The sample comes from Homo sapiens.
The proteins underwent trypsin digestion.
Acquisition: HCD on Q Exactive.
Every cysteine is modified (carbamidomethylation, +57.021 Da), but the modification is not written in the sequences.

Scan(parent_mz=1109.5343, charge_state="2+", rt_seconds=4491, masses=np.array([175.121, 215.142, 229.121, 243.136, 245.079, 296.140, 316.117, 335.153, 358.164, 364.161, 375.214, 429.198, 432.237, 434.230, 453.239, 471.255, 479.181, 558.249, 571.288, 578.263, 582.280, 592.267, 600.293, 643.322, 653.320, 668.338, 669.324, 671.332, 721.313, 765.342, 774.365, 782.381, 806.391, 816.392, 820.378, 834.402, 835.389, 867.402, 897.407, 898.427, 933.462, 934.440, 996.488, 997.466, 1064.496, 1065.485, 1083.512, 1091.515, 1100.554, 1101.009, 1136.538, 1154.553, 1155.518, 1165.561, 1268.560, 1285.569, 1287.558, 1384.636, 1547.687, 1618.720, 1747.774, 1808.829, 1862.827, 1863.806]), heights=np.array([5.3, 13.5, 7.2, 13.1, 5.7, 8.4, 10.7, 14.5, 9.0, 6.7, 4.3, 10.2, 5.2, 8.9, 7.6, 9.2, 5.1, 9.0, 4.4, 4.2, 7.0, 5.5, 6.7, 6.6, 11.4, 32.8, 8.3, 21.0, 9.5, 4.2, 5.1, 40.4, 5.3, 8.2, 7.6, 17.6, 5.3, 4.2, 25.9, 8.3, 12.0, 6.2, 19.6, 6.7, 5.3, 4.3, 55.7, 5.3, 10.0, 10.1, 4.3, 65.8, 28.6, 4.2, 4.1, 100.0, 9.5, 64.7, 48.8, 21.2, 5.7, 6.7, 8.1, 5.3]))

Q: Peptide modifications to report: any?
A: Negative.

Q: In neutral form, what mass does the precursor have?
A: It is 2217.054 Da, since (m/z − 1.00728) × 2 gives that value.

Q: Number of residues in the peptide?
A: 19 residues long.

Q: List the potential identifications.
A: EILDEAYVMASVDNPHVCR, probability 99%

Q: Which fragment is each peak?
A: y11 (1285.569); y10 (1154.553); y12 (1384.636); y9 (1083.512); y6 (782.381); y5 (668.338); y7 (897.407); b6 (671.332); y8 (996.488); b7 (834.402); y2 (335.153); a2 (215.142); b2 (243.136); b8 (933.462); b6-H2O (653.320); int DEA (316.117); p-NH3++ (1101.009); b4 (471.255); int LDE (358.164); y3 (434.230); b7-H2O (816.392); y16 (1862.827); b4-H2O (453.239); int LD (229.121); b5-H2O (582.280); b5 (600.293); y15 (1747.774); int DE (245.079); b9 (1064.496); y1 (175.121); int DEAY (479.181); y13++ (774.365); y4 (571.288); y10-H2O (1136.538); y9-H2O (1065.485); y6-NH3 (765.342); y11-NH3 (1268.560)